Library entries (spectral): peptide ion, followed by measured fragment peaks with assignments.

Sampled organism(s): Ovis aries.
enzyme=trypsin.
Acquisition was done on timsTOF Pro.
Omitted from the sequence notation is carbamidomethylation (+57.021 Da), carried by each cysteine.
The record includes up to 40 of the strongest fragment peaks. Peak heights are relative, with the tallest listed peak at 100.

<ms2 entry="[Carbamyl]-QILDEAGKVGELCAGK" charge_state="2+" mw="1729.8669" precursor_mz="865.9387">
<mzs>204.135 285.157 354.228 381.210 398.240 435.203 545.287 548.291 588.235 610.312 625.309 643.301 667.331 667.821 677.337 713.337 715.366 724.359 734.343 734.861 736.356 780.415 785.407 833.417 835.421 836.933 839.968 844.440 848.922 857.421 857.928 880.012 898.462 900.470 961.526 1018.531 1089.564 1218.622 1333.621 1446.730</mzs>
<intensities>17 59 16 17 36 27 25 26 14 34 13 12 16 38 15 14 12 36 52 17 12 41 12 32 33 27 12 47 12 66 100 12 13 14 18 46 17 16 19 16</intensities>
<label>"y2" "b2" "" "b3-NH3" "b3" "y4" "y11 2+" "y5" "" "" "" "" "y13 2+" "" "y6" "b6" "y14-NH3 2+" "" "y7" "" "" "y15 2+" "" "y8" "" "" "" "" "" "precursor-NH3 2+" "precursor-NH3 2+ isotope" "" "b8" "" "y9" "y10" "y11" "y12" "y13" "y14"</label>
</ms2>
Match probability: 0.85

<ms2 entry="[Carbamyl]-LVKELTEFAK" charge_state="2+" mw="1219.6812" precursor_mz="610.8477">
<mzs>228.166 334.149 355.051 365.219 437.206 454.267 455.218 470.301 471.296 473.233 474.758 483.270 494.262 496.275 513.304 532.803 533.307 534.798 538.299 562.857 571.335 580.336 583.291 589.344 589.846 595.309 601.323 602.334 620.290 691.330 708.396 709.388 730.807 748.394 801.424 819.442 837.433 848.437 965.532 1064.599</mzs>
<intensities>7 7 8 19 13 7 8 18 8 7 43 81 19 17 15 14 27 8 8 7 10 8 8 36 39 36 8 18 9 9 57 15 8 12 8 11 100 8 67 23</intensities>
<label>"" "" "" "y3" "" "" "" "int(VKEL)" "" "" "y8-NH3 2+" "y8 2+" "y4" "b4-NH3" "b4" "y9 2+" "" "" "" "" "" "" "" "" "" "y5" "" "precursor-NH3 2+" "" "" "y6" "" "" "" "" "" "y7" "" "y8" "y9"</label>
</ms2>
Match probability: 0.90

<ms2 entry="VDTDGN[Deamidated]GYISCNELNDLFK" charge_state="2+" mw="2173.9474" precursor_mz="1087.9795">
<mzs>294.178 389.130 407.266 460.207 522.288 556.301 582.213 636.341 636.349 660.250 664.245 676.289 705.285 749.427 752.179 777.852 795.325 801.309 805.322 823.315 824.305 844.905 872.893 873.411 878.481 879.464 918.392 931.413 936.388 980.922 1023.422 1071.457 1078.970 1079.465 1090.533 1156.262 1239.572 1352.642 1353.649 1688.777</mzs>
<intensities>10 11 12 11 43 13 21 36 26 25 13 11 12 20 13 13 16 11 14 54 21 11 23 20 12 12 18 10 53 16 18 13 43 90 14 12 100 14 15 14</intensities>
<label>"y2" "int(DTDG)" "y3" "" "y4" "" "" "y5" "" "b7" "" "" "" "y6" "" "y13-H2O 2+" "" "" "" "b8" "" "" "y15 2+" "" "" "" "b9-H2O" "" "b9" "y17 2+" "b10" "" "precursor-H2O 2+" "precursor-NH3 2+" "" "" "y10" "y11" "y11 isotope" ""</label>
</ms2>
Match probability: 0.90

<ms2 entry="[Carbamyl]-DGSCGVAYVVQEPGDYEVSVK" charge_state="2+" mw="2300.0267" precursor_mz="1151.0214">
<mzs>333.211 432.282 433.191 445.113 520.149 532.222 558.197 561.342 591.215 594.224 601.201 619.216 621.209 690.249 772.437 830.377 853.317 854.322 856.327 936.369 952.386 954.398 955.374 993.483 995.510 996.501 1017.457 1051.456 1052.463 1071.995 1072.512 1122.537 1123.528 1142.017 1250.599 1251.579 1349.663 1350.656 1448.719 1611.783</mzs>
<intensities>12 11 15 11 32 17 11 11 13 10 21 100 20 31 11 10 11 21 12 14 17 24 14 67 10 25 11 17 20 15 14 25 25 11 17 12 26 33 19 18</intensities>
<label>"y3" "y4" "" "b4-H2O" "b5" "" "" "" "" "" "b6-H2O" "b6" "" "b7" "" "" "b8" "" "" "" "b9" "" "" "y9" "" "" "" "b10" "b10 isotope" "y20 2+" "" "y10" "" "precursor-H2O 2+" "y11" "" "y12" "y12 isotope" "y13" "y14"</label>
</ms2>
Match probability: 0.90